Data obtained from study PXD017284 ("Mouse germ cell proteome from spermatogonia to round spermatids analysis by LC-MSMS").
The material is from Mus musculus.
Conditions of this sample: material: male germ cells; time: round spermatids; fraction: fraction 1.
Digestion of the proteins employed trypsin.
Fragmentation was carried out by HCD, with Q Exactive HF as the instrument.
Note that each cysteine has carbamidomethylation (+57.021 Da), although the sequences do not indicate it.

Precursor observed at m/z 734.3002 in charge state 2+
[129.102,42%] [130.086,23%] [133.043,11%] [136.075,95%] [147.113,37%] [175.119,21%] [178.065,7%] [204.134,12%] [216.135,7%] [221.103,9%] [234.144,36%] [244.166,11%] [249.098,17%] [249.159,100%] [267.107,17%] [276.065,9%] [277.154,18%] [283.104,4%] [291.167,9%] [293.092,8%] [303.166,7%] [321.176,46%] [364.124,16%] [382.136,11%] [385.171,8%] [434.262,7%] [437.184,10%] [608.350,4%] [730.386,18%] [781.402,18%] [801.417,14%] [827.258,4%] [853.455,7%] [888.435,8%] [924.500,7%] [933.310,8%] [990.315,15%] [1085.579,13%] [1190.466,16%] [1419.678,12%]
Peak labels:
ion	m/z
y1 +K	147.11
y2 +S	234.14
y3 +S	321.18
y4 +I	434.26
b2 +YI	277.15
b3 +C	437.18
y1-H2O	129.10
y1-NH3	130.09
y2-H2O	216.14
y3-H2O	303.17
a2	249.16
imm C(cam)	133.04
imm Y	136.08
Possible identities:
1) YICDNQDTISSK plus an aluminium ion in place of three protons (+23.958 Da), site not determined: 0.90
Source protein: Albumin (ALB, P02769)
Organism: Bos taurus
Observed mass: 1466.586 Da